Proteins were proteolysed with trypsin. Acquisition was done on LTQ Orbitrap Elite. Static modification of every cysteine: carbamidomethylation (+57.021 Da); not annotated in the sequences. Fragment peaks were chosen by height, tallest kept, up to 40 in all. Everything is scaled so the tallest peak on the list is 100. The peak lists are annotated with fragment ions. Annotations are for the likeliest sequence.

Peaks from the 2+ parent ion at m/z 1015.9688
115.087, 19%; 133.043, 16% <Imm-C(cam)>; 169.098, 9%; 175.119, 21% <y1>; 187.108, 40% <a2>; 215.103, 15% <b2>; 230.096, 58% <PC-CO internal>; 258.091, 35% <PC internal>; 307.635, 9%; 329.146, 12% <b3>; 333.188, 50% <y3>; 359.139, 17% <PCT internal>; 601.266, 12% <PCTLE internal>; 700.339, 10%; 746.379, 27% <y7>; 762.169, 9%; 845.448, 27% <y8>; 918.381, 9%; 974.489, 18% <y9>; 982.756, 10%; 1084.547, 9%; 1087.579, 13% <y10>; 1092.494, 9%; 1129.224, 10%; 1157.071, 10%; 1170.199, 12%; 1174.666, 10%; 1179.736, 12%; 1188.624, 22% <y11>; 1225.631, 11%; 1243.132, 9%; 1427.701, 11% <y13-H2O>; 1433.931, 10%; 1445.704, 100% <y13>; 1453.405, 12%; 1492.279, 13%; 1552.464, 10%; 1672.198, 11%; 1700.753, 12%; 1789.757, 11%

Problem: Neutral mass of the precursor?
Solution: 2029.923 Da, calculated as (m/z − 1.00728) × 2.

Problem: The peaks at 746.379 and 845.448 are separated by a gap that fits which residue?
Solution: Observed difference: 99.069. Matching residue: valine (V). Residue mass: 99.068.

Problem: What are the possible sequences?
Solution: DVNPCPCTLEVANIDSAR
Posterior probability: 99%
Not ruled out: none